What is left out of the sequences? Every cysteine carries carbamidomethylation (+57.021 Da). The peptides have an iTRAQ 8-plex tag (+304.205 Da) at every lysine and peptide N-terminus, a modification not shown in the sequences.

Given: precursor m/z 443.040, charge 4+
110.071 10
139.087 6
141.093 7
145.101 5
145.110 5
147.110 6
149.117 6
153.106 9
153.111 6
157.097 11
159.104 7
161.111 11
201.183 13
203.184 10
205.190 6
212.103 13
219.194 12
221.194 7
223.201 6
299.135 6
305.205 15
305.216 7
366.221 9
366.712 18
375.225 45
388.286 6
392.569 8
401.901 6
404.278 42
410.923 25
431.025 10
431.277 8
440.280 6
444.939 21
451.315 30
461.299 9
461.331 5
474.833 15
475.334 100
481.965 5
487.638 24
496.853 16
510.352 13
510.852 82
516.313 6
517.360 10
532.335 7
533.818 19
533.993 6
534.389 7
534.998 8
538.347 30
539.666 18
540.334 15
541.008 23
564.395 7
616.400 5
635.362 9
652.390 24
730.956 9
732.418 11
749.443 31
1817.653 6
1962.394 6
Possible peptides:
1. VIKAPNSK (near certain)
Modifications: only the fixed ones | Formula: C59[13C]21H141N20[15N]3O20 | Order not fixed by the main ion series: none
Matched peaks:
- PN internal, 212.103
- PNS internal, 299.135
- cleaved tag, 305.216
- y4-18^2+, 366.221
- y4-17^2+, 366.712
- y4^2+, 375.225
- b1, 404.278
- y1, 451.315
- b3^2+, 475.334
- b4^2+, 510.852
- b2, 517.360
- y2, 538.347
- b6^2+, 616.400
- y3-17, 635.362
- y3, 652.390
- y4-17, 732.418
- y4, 749.443

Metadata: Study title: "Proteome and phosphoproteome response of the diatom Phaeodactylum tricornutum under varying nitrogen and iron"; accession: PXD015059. Sample organism: Phaeodactylum tricornutum. Experimental condition: material: cells; fraction: fraction 2. Note that the instrument was LTQ Orbitrap Velos.